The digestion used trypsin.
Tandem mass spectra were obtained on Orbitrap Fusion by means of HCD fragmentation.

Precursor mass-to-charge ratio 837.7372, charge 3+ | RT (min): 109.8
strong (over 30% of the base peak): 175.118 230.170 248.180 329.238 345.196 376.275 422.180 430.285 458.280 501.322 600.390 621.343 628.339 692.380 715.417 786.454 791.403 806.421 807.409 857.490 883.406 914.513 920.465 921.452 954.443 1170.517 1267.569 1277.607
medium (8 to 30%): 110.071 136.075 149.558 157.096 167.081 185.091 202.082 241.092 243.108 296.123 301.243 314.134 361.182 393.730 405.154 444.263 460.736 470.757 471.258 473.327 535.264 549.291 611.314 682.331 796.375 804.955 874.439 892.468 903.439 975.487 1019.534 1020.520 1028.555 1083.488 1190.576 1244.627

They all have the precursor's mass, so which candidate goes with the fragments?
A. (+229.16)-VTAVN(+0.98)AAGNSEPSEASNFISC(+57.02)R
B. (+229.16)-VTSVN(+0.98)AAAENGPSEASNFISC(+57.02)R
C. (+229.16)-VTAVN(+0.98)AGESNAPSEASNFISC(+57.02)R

A, i.e. (+229.16)-VTAVN(+0.98)AAGNSEPSEASNFISC(+57.02)R. Match counts for b and y ions: 20 for A, 13 for B and 17 for C.

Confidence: 99%
Labelled peaks: 715.417 -> b5; 230.170 -> intact tag; 600.390 -> b4; 786.454 -> b6; 1267.569 -> y11; 175.118 -> y1; 501.322 -> b3; 954.443 -> y8; 883.406 -> y7; 422.180 -> y3; 857.490 -> b7; 329.238 -> b1; 430.285 -> b2; 914.513 -> b8; 1170.517 -> y10; 1244.627 -> b11; 185.091 -> int(PS); 1083.488 -> y9; 1028.555 -> b9; 796.375 -> y6; 535.264 -> y4; 296.123 -> int(SEP-H2O); 202.082 -> int(NS); 167.081 -> int(PS-H2O); 682.331 -> y5; 301.243 -> a1; 157.096 -> int(PS-CO); 405.154 -> y3-NH3; 243.108 -> int(AGN); 473.327 -> a3; 314.134 -> int(SEP)